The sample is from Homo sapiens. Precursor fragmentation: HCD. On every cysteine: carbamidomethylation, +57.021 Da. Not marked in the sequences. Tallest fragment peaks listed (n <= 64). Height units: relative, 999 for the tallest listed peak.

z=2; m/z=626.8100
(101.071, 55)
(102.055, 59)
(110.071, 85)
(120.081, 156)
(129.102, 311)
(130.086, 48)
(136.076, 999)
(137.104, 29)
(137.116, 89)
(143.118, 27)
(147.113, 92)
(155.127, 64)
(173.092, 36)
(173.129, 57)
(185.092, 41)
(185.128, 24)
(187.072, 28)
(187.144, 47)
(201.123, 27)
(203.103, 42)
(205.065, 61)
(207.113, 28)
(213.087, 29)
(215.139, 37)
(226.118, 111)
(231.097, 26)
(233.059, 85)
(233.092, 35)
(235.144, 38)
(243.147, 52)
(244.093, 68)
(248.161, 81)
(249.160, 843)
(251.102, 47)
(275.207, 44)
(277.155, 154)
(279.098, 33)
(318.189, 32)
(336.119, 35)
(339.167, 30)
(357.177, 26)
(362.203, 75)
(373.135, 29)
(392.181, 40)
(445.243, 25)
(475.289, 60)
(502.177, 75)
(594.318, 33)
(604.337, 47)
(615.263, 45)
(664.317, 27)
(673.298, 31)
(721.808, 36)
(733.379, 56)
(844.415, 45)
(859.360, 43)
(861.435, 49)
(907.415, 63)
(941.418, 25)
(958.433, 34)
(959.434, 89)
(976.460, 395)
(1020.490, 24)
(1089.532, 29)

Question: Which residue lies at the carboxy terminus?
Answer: T, threonine.

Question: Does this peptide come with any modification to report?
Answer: None.

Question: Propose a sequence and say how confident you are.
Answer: YIDQEELNKT
Estimated probability: 0.99
Alternative assignments: none

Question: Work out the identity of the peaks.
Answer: imm(Q) (101.071); y1-H2O (102.055); imm(Y) (136.076); NK internal (243.147); DQ internal (244.093); y2 (248.161); a2 (249.160); b2 (277.155); IDQ internal (357.177); y3 (362.203); DQE internal (373.135); b3 (392.181); y4 (475.289); DQEE internal (502.177); y5 (604.337); y6 (733.379); y7-NH3 (844.415); y7 (861.435); y8-H2O (958.433); y8-NH3 (959.434); y8 (976.460); y9 (1089.532)

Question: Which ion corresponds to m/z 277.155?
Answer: You are looking at b2 at m/z 277.155, which corresponds to the first 2 residues (YI), charge 1+.

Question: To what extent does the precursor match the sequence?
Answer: Expected m/z 626.8064; deviation +5.7 ppm.

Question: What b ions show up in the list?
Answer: b2 and b3.